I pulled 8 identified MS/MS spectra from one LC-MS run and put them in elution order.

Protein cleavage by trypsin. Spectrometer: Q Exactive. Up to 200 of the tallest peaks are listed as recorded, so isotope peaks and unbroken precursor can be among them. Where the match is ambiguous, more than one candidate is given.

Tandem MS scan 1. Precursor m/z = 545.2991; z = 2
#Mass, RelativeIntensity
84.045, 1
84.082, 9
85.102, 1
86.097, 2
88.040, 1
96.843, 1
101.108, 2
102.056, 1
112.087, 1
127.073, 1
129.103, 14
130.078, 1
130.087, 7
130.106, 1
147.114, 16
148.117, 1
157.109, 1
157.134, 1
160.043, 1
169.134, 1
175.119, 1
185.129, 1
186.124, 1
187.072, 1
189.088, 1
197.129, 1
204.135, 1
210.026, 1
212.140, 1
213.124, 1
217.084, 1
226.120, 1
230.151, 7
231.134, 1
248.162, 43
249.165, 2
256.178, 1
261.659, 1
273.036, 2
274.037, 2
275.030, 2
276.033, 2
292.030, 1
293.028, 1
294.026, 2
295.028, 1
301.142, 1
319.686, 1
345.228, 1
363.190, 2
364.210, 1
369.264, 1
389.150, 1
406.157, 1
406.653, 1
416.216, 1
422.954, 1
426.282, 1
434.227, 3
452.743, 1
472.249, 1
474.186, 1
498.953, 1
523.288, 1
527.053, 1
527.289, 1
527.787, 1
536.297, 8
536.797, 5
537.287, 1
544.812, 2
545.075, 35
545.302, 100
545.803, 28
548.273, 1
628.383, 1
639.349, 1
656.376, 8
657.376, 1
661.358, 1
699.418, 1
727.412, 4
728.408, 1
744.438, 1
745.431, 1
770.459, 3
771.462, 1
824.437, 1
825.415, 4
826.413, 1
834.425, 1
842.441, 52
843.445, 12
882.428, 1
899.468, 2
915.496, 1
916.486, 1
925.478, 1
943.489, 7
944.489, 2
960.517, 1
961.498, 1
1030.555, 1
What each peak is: 84.045 E-H2O immonium; 84.082 K-NH3 immonium; 86.097 L/I immonium; 88.040 D immonium; 101.108 K immonium; 102.056 E immonium; 112.087 R-NH3 immonium; 129.103 y1-H2O; 130.087 y1-NH3; 130.106 y1-H2O iso1; 147.114 y1; 148.117 y1 iso1; 187.072 int AD; 189.088 int DT-CO; 217.084 int DT; 230.151 y2-H2O; 231.134 y2-NH3; 248.162 y2; 249.165 y2 iso1; 256.178 b2; 319.686 b6-H2O++; 363.190 y3; 364.210 b7++; 369.264 b3; 416.216 y4-H2O; 426.282 b4; 434.227 y4; 472.249 b9++; 536.297 precursor-H2O++; 536.797 precursor-H2O++ iso1; 545.302 precursor++; 545.803 precursor++ iso1; 628.383 a6; 639.349 b6-NH3; 656.376 b6; 657.376 b6 iso1; 699.418 a7; 727.412 b7; 824.437 b8-H2O; 825.415 b8-NH3; 826.413 b8-NH3 iso1; 834.425 y8; 842.441 b8; 843.445 b8 iso1; 915.496 a9; 925.478 b9-H2O; 943.489 b9; 944.489 b9 iso1
Suggested sequence: RVLGTEADTK
Assignment confidence: 0.99
Not ruled out: nothing close
Theoretical neutral mass: 1088.5826 Da | Error: +1.0 ppm | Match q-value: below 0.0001 | Observed mass: 1088.584 Da

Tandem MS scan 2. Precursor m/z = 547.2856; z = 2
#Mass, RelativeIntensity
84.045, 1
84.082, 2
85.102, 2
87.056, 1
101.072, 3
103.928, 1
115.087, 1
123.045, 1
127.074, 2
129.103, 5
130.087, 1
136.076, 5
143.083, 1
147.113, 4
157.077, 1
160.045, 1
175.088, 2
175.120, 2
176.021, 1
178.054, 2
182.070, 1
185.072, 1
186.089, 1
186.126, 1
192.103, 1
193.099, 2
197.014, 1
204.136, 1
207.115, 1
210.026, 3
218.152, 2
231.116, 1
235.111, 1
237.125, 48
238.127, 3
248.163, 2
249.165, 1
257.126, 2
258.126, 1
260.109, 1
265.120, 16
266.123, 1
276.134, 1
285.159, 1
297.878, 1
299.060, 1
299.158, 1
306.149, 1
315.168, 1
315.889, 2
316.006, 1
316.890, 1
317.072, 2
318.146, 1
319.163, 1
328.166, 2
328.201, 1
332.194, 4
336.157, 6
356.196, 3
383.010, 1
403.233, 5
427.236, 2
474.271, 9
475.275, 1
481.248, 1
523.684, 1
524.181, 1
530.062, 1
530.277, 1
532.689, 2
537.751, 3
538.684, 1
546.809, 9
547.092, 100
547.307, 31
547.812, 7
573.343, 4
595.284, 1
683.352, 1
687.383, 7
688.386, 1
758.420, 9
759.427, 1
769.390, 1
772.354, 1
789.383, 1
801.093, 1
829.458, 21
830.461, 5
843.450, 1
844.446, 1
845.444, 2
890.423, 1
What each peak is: 84.082 K-NH3 immonium; 87.056 N immonium; 115.087 int AA-CO; 129.103 y1-H2O; 130.087 y1-NH3; 136.076 Y immonium; 143.083 int AA; 147.113 y1; 186.089 int AN; 207.115 int YA-CO; 218.152 y2; 235.111 int YA; 237.125 a2; 238.127 a2 iso1; 257.126 int AAN; 265.120 b2; 266.123 b2 iso1; 285.159 int ANV; 306.149 int YAA; 315.168 y3-NH3; 318.146 b3-H2O; 328.166 int AANA; 332.194 y3; 336.157 b3; 356.196 int AANV; 403.233 y4; 474.271 y5; 475.275 y5 iso1; 573.343 y6; 687.383 y7; 688.386 y7 iso1; 758.420 y8; 759.427 y8 iso1; 829.458 y9; 830.461 y9 iso1
Suggested sequence: TYAANVAANAK
Assignment confidence: 0.99
Not ruled out: nothing close
Theoretical neutral mass: 1092.5564 Da | Error: +0.3 ppm | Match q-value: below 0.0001 | Observed mass: 1092.557 Da

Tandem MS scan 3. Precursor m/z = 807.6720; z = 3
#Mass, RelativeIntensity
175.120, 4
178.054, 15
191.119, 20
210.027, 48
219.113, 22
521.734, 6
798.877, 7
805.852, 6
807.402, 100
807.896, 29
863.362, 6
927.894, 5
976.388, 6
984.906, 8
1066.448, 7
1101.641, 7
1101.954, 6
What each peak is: 175.120 y1; 191.119 a2; 219.113 b2; 805.852 y13++; 863.362 y14++; 927.894 y15++; 976.388 y16-NH3++; 984.906 y16++; 1066.448 y17++; 1101.954 y18++
Suggested sequence: AFAYNEDNSDDHYQSTTTWR
Assignment confidence: 0.90
Not ruled out: nothing close
Theoretical neutral mass: 2419.9941 Da | Error: +0.0 ppm | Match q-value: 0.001 | Observed mass: 2419.994 Da

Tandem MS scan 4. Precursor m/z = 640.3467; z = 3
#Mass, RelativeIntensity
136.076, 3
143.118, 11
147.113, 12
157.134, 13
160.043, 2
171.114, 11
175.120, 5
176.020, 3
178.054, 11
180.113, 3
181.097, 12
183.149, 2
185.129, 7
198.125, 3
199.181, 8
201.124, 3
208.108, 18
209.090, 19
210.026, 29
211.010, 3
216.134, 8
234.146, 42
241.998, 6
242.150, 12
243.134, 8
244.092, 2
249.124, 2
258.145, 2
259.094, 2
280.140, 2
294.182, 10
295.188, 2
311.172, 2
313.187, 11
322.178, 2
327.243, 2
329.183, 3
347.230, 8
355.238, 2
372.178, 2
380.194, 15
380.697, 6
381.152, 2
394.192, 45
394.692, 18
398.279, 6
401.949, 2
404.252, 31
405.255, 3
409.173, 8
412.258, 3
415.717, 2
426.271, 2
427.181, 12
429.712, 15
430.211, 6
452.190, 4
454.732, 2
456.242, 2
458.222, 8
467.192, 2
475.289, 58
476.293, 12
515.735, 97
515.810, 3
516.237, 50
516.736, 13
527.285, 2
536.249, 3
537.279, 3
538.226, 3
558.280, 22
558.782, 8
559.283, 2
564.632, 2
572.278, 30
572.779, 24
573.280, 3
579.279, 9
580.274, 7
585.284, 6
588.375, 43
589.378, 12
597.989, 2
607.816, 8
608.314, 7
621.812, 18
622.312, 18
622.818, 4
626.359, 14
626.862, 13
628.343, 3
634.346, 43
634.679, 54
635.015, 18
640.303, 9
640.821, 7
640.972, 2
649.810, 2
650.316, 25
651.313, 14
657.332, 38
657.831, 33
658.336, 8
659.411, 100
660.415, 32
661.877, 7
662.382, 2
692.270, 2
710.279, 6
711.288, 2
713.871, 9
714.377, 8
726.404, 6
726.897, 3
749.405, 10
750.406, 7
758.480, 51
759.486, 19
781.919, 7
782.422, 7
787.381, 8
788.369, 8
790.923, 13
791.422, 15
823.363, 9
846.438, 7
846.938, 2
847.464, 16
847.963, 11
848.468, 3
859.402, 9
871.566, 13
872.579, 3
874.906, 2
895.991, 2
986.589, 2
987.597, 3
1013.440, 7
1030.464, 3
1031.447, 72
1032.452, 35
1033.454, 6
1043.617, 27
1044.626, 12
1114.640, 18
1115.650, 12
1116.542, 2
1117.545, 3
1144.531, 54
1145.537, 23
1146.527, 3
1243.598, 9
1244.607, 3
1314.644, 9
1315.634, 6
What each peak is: 143.118 int VA-CO; 147.113 y1; 157.134 int AI-CO; 171.114 int VA; 185.129 int AI; 198.125 a2; 201.124 int LS; 208.108 b2-H2O; 209.090 b2-NH3; 216.134 y2-H2O; 234.146 y2; 242.150 int IAG; 243.134 int IE; 244.092 int AGD; 258.145 int GLS; 259.094 int EE; 280.140 int AHA; 313.187 int AIAG; 322.178 b3-NH3; 329.183 int AGLS; 347.230 y3; 355.238 int VAIA; 372.178 int IEE; 381.152 int HAGD; 394.192 b7-H2O++; 394.692 b7-H2O++ iso1; 404.252 y4; 405.255 y4 iso1; 429.712 b8-H2O++; 430.211 b8-H2O++ iso1; 458.222 b9-H2O++; 467.192 int EEAH; 475.289 y5; 476.293 y5 iso1; 515.735 b10-H2O++; 516.237 b10-H2O++ iso1; 516.736 b10-H2O++ iso2; 572.278 b11-H2O++; 572.779 b11-H2O++ iso1; 573.280 b11-H2O++ iso2; 579.279 b5-H2O; 588.375 y6; 589.378 y6 iso1; 621.812 b12-H2O++; 622.312 b12-H2O++ iso1; 622.818 b12-H2O++ iso2; 626.359 y13++; 626.862 y13++ iso1; 634.346 precursor-H2O+++; 634.679 precursor-NH3+++; 635.015 precursor-NH3+++ iso1; 650.316 b6-H2O; 651.313 b6-H2O iso1; 657.332 b13-H2O++; 657.831 b13-H2O++ iso1; 658.336 b13-H2O++ iso2; 659.411 y7; 660.415 y7 iso1; 661.877 y14++; 662.382 y14++ iso1; 713.871 b14-H2O++; 714.377 b14-H2O++ iso1; 726.404 y15++; 758.480 y8; 759.486 y8 iso1; 781.919 y16-H2O++; 782.422 y16-H2O++ iso1; 787.381 b7-H2O; 790.923 y16++; 791.422 y16++ iso1; 847.464 y17++; 847.963 y17++ iso1; 848.468 y17++ iso2; 859.402 b8-NH3; 871.566 y9; 895.991 y18++; 986.589 y10; 1030.464 b10-H2O; 1031.447 b10-NH3; 1032.452 b10-NH3 iso1; 1033.454 b10-NH3 iso2; 1043.617 y11; 1044.626 y11 iso1; 1144.531 b11-NH3; 1145.537 b11-NH3 iso1; 1243.598 b12-NH3; 1244.607 b12-NH3 iso1; 1314.644 b13-NH3
Suggested sequence: QPIEEAHAGDIVAIAGLSK
Assignment confidence: 0.99
Not ruled out: nothing close
Theoretical neutral mass: 1918.0160 Da | Error: +1.2 ppm | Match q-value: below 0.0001 | Observed mass: 1918.018 Da

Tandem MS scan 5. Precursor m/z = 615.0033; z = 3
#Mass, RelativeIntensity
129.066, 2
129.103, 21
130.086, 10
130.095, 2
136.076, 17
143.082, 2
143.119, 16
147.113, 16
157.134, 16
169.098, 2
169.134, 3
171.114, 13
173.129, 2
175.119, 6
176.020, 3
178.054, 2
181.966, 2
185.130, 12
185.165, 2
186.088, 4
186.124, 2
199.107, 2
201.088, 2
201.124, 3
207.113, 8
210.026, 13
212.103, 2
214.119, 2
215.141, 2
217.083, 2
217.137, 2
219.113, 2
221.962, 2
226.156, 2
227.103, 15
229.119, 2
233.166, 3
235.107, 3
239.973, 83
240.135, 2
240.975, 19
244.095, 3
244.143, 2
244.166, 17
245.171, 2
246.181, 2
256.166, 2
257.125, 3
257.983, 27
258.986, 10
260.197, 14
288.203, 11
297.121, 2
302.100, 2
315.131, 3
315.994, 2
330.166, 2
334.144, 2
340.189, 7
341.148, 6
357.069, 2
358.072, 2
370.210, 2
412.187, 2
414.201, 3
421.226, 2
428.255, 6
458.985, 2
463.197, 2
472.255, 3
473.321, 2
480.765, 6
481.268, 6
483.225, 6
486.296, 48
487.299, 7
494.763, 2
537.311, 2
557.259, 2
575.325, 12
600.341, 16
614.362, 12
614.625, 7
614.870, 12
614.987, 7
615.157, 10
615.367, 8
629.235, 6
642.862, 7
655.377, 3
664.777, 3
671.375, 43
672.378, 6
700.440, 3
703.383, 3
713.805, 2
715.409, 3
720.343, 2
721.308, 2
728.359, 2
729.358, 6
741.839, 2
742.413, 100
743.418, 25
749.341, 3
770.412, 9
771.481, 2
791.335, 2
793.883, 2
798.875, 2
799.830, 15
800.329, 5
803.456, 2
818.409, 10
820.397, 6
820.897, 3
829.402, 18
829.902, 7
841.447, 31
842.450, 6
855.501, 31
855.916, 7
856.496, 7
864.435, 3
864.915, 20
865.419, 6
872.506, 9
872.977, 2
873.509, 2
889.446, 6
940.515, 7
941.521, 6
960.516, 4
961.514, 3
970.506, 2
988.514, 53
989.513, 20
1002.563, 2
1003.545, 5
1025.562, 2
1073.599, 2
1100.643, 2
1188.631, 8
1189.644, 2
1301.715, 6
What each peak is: 129.103 y1-H2O; 130.086 y1-NH3; 143.082 int AA; 143.119 a2; 147.113 y1; 157.134 int IA-CO; 171.114 b2; 185.130 int IA; 186.088 int AN; 199.107 int PE-CO; 201.124 int LD-CO; 212.103 int NP; 219.113 int AF; 227.103 int PE; 229.119 int LD; 244.095 int DQ; 256.166 int IAA; 257.125 int AAN; 260.197 y2; 315.131 int ADQ; 334.144 int DAF; 340.189 int PEL; 341.148 int NPE; 370.210 int IAAN; 412.187 int ANPE; 414.201 b4; 421.226 b8++; 428.255 y8++; 486.296 y4; 487.299 y4 iso1; 494.763 b9++; 537.311 y10++; 600.341 y5; 655.377 b6; 671.375 y6; 672.378 y6 iso1; 715.409 y13++; 742.413 y7; 743.418 y7 iso1; 770.412 b7; 841.447 b8; 842.450 b8 iso1; 855.501 y8; 960.516 a9; 961.514 a9 iso1; 970.506 b9-H2O; 988.514 b9; 989.513 b9 iso1; 1002.563 y9; 1073.599 y10; 1188.631 y11; 1189.644 y11 iso1; 1301.715 y12
Suggested sequence: VADQKLDAFIAANPELK
Assignment confidence: 0.99
Not ruled out: nothing close
Theoretical neutral mass: 1841.9887 Da | Error: -0.3 ppm | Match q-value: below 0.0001 | Observed mass: 1841.988 Da

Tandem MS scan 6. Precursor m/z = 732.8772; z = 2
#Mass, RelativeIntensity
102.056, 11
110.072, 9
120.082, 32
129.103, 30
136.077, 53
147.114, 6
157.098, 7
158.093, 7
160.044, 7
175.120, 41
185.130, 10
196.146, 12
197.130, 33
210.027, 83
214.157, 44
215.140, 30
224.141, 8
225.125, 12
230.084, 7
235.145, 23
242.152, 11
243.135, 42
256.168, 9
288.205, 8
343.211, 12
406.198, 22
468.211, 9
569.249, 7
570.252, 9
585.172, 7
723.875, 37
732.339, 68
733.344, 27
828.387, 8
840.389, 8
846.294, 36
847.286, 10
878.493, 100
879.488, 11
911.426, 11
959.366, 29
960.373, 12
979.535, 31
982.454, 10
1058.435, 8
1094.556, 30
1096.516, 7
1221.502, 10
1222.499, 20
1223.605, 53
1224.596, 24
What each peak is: 102.056 E immonium; 120.082 F immonium; 158.093 y1-NH3; 175.120 y1; 185.130 int AI; 214.157 a2; 215.140 int IE-CO; 224.141 b2-H2O; 225.125 b2-NH3; 242.152 b2; 243.135 int IE; 288.205 y2; 468.211 b4-H2O; 569.249 b5-H2O; 570.252 b5-NH3; 723.875 precursor-H2O++; 878.493 y7; 979.535 y8; 1094.556 y9; 1223.605 y10
Suggested sequence: QIEDTPFFQAIR
Assignment confidence: 0.99
Not ruled out: nothing close
Theoretical neutral mass: 1463.7409 Da | Error: -0.7 ppm | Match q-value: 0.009 | Observed mass: 1463.740 Da

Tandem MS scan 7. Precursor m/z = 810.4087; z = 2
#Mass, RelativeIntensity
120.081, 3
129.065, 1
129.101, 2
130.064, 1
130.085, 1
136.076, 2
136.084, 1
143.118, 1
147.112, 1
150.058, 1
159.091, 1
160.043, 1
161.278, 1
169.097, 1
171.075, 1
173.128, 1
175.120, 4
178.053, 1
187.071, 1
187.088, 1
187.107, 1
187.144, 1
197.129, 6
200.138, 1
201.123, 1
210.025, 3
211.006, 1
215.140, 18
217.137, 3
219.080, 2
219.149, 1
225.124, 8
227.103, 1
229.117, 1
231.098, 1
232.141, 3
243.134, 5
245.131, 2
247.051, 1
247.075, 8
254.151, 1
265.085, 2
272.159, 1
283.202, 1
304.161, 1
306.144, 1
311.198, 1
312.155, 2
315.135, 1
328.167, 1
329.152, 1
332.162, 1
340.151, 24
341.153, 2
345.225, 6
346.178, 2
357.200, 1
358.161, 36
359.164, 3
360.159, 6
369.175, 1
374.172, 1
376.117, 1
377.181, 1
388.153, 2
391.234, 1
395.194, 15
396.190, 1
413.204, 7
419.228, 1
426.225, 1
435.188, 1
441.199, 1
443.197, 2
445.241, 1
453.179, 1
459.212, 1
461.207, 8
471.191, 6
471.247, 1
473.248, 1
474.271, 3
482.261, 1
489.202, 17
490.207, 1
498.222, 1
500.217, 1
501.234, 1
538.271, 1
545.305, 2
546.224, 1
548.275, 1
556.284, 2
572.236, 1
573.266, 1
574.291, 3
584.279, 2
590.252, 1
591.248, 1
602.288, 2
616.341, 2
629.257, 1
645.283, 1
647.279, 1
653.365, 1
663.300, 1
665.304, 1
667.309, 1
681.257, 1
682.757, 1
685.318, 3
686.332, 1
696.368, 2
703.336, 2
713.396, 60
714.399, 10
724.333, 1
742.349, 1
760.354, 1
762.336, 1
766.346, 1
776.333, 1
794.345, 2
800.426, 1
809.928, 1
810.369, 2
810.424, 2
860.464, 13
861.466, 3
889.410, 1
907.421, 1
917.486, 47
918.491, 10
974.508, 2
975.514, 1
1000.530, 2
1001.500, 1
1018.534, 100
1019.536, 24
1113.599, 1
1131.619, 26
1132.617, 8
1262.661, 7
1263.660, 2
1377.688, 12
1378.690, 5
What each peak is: 120.081 F immonium; 169.097 int PA; 175.120 y1; 201.123 int ID-CO; 215.140 a2; 217.137 int MI-CO; 219.080 int DM-CO; 225.124 b2-H2O; 229.117 int ID; 232.141 y2; 243.134 b2; 245.131 int MI; 247.075 int DM; 254.151 int ITG-H2O; 272.159 int ITG; 306.144 int TGF; 328.167 int MIT-H2O; 340.151 b3-H2O; 341.153 b3-H2O iso1; 345.225 y3; 346.178 int MIT; 357.200 y7++; 358.161 b3; 359.164 b3 iso1; 360.159 int IDM; 369.175 int PAAE; 419.228 int ITGF; 461.207 a4; 471.191 b4-H2O; 474.271 y4; 482.261 int PAAEL; 489.202 b4; 490.207 b4 iso1; 545.305 y5; 574.291 a5; 584.279 b5-H2O; 602.288 b5; 616.341 y6; 685.318 b6-H2O; 696.368 y7-NH3; 703.336 b6; 713.396 y7; 714.399 y7 iso1; 742.349 b7-H2O; 760.354 b7; 860.464 y8; 861.466 y8 iso1; 889.410 b8-H2O; 907.421 b8; 917.486 y9; 918.491 y9 iso1; 1000.530 y10-H2O; 1001.500 y10-NH3; 1018.534 y10; 1019.536 y10 iso1; 1113.599 y11-H2O; 1131.619 y11; 1132.617 y11 iso1; 1262.661 y12; 1263.660 y12 iso1; 1377.688 y13; 1378.690 y13 iso1
Suggested sequence: EIDMITGFPAAELGR
Assignment confidence: 0.99
Not ruled out: nothing close
Theoretical neutral mass: 1618.8025 Da | Error: +0.2 ppm | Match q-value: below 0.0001 | Observed mass: 1618.803 Da

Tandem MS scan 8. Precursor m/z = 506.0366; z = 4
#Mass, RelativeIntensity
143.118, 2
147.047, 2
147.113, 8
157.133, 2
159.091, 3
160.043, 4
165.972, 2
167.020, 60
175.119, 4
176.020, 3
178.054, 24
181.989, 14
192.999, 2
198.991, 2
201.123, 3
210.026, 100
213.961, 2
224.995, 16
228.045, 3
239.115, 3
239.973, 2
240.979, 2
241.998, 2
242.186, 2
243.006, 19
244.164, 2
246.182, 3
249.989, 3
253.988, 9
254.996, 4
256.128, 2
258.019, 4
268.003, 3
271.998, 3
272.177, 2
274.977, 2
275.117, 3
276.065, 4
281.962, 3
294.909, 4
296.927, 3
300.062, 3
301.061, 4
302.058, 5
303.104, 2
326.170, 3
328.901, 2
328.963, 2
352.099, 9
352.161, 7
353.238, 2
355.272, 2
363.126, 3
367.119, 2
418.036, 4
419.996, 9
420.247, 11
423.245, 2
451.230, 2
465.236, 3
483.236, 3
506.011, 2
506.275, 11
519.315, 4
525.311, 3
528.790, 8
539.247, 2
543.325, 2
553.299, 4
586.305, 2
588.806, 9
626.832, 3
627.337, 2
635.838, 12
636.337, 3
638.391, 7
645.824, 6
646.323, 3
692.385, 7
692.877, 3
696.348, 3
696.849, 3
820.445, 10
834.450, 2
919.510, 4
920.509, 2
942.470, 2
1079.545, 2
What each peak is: 147.113 y1; 242.186 b2; 246.182 y2; 355.272 b3; 420.247 y4; 519.315 y5; 528.790 y10++; 586.305 y11++; 626.832 y12-H2O++; 627.337 y12-H2O++ iso1; 635.838 y12++; 636.337 y12++ iso1; 638.391 b6; 692.385 y13++; 692.877 b13-NH3++; 820.445 y8; 919.510 y9; 920.509 y9 iso1
Suggested sequence: LKLPDALVDHVEATVSSVK
Assignment confidence: 0.99
Not ruled out: nothing close
Theoretical neutral mass: 2020.1205 Da | Error: -1.6 ppm | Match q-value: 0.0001 | Observed mass: 2020.117 Da